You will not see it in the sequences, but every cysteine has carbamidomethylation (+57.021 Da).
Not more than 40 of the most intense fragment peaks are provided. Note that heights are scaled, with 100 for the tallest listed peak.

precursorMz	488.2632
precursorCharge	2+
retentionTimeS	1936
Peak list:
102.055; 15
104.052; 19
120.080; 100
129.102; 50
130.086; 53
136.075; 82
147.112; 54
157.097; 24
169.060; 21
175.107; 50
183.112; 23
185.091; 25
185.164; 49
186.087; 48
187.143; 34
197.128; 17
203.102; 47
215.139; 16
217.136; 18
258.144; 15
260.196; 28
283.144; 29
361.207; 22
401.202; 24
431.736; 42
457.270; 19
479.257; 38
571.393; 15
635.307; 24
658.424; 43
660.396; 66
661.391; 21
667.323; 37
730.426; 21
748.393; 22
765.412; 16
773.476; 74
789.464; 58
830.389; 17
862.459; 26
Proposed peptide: QVLDMIEK - good, 90%
Mods: none; Mass error: +1.2 ppm; Share of listed intensity explained: 21%; Bond coverage: 3 of 7; Order not shown by the fragments: Q1-V2, D4-E7
Labelled peaks: 102.055 -> immonium E | 104.052 -> immonium M | 129.102 -> y1-18 | 130.086 -> y1-17 | 147.112 -> y1 | 258.144 -> y2-18 | 479.257 -> p-18^2 | 635.307 -> y5 | 748.393 -> y6

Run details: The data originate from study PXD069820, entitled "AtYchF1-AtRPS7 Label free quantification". Taxon: Arabidopsis thaliana. Conditions of this sample: material: whole seedlings; time: 11 days old. Cleavage enzyme: trypsin. Instrument: Orbitrap Fusion Lumos; fragmentation: HCD.